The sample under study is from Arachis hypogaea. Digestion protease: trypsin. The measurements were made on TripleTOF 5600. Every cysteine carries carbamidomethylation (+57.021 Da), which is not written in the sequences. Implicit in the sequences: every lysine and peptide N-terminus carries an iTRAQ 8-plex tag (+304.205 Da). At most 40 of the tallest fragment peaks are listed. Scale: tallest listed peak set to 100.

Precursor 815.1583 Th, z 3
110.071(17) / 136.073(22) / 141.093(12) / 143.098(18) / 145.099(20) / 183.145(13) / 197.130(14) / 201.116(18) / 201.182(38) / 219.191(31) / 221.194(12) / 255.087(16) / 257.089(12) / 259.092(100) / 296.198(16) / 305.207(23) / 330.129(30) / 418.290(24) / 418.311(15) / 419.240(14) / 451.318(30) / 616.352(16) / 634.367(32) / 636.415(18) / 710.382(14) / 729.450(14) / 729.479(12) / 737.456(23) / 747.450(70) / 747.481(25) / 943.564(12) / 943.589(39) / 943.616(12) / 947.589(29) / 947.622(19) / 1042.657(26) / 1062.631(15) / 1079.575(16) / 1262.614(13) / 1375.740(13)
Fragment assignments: 296.20 [internal PVV], 418.29 [b1+], 451.32 [y1+], 616.35 [b3-H2O+], 634.37 [b3+], 729.45 [b4-H2O+], 737.46 [y4+], 747.45 [b4+], 943.56 [b6+], 947.59 [y6+], 1042.66 [b7+]
Likeliest peptide: LESIPVVLIIDPITGQK
Estimated probability: 65%
Could also be: LESIPVVLLIDPITGQK [30%]
These differ only by I and L, which have the same mass.